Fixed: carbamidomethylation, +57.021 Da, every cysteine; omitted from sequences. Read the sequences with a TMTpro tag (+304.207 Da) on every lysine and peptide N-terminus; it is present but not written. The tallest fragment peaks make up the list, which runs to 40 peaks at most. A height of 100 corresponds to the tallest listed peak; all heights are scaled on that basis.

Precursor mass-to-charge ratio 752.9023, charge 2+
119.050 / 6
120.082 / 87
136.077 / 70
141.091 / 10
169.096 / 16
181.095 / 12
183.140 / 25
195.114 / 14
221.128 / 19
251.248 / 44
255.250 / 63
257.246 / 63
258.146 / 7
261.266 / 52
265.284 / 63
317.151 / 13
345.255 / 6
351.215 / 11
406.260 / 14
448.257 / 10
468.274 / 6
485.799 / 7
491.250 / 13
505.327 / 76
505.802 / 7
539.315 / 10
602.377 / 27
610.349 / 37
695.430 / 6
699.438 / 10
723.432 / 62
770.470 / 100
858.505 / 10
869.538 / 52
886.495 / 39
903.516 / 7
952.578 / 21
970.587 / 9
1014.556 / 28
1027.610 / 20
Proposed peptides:
1. YAALYQPLFD, probability 99%
PTMs: only the fixed ones
Calculated mass: 1503.7934 Da
Precursor mass error: -2.2 ppm
Backbone bonds with an ion: 6 of 9
Precursor neutral mass: 1503.790 Da
Residues the ladder does not order: P7-D10
Assignments:
119.050 / 6 (?)
120.082 / 87 (immonium F)
136.077 / 70 (immonium Y)
141.091 / 10 (?)
169.096 / 16 (?)
181.095 / 12 (?)
183.140 / 25 (?)
195.114 / 14 (?)
221.128 / 19 (?)
251.248 / 44 (?)
255.250 / 63 (?)
257.246 / 63 (?)
258.146 / 7 (?)
261.266 / 52 (?)
265.284 / 63 (?)
317.151 / 13 (?)
345.255 / 6 (?)
351.215 / 11 (?)
406.260 / 14 (?)
448.257 / 10 (?)
468.274 / 6 (b1)
485.799 / 7 (?)
491.250 / 13 (y4)
505.327 / 76 (?)
505.802 / 7 (?)
539.315 / 10 (b2)
602.377 / 27 (?)
610.349 / 37 (b3)
695.430 / 6 (?)
699.438 / 10 (?)
723.432 / 62 (b4)
770.470 / 100 (?)
858.505 / 10 (a5)
869.538 / 52 (?)
886.495 / 39 (b5)
903.516 / 7 (?)
952.578 / 21 (?)
970.587 / 9 (?)
1014.556 / 28 (b6)
1027.610 / 20 (?)

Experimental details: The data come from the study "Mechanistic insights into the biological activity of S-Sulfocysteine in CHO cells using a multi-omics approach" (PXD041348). Species sampled: Cricetulus griseus. The sample: run type: fraction series; strain: CHO-K1 GS; material: cells; extract: tryptic peptides, high pH reversed-phase fraction; fraction: fraction 3. Digestion of the proteins employed trypsin. Instrument: timsTOF Pro.